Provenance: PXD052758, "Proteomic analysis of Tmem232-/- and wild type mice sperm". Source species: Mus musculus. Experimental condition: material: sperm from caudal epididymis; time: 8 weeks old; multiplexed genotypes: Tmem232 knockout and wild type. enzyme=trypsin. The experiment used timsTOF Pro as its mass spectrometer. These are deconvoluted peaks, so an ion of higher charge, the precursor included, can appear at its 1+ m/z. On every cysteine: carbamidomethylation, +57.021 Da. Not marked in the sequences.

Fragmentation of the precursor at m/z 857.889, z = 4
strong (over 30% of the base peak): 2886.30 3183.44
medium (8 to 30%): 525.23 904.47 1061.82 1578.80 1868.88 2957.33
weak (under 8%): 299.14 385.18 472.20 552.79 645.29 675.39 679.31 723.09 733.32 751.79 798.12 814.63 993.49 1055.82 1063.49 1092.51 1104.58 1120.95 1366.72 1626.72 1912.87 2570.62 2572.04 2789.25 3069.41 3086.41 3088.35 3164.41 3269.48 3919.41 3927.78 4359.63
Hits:
* GTSPEAPSTCKEGCVCEPDYVLSNDKCVLR (90%)
Modified residues: only the fixed ones
Formula: C140H226N40O52S4
Calculated monoisotopic mass: 3427.5153 Da
Backbone bonds with an ion: 11 of 29
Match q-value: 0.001
Observed mass: 3427.527 Da
Residues whose order the peaks leave open: G1-S3, S8-E12, G13-E17, P18-D19, Y20-V21, L22-S23, N24-D25, K26-R30
Peak assignments: 385.18 SPEA internal, 472.20 b(5), 525.23 b(6)-H2O, 552.79 y(9)²⁺, 675.39 y(5), 904.47 y(7), 1061.82 y(27)³⁺, 1092.51 y(18)²⁺, 1104.58 y(9), 1366.72 y(11), 1578.80 y(13), 1626.72 y(28)-H2O²⁺, 2789.25 y(23), 2886.30 y(24), 2957.33 y(25), 3086.41 y(26), 3183.44 y(27)